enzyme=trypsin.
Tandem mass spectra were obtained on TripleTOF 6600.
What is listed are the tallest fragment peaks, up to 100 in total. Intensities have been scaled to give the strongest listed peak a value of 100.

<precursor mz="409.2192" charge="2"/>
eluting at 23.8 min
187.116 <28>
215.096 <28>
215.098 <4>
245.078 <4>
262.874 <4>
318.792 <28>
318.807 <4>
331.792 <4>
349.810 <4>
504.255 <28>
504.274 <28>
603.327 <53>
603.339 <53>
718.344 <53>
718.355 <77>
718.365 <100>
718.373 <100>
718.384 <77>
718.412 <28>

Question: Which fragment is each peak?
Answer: 215.098 = b2, 504.274 = y4, 603.339 = y5, 718.365 = y6

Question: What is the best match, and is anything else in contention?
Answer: VDVDELK
Match confidence: 98%

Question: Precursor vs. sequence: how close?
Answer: The calculated m/z is 409.2187, so the error is +1.2 ppm.

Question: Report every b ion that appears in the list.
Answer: b2.

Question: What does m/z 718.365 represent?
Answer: mz=718.365; ion=y6; description=the last 6 residues (DVDELK), charge 1+

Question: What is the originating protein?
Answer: Thioredoxin domain-containing protein (QYE76_014813, A0AAD8X661), residues 81 to 87 (not unique: other genes encoding it, 1).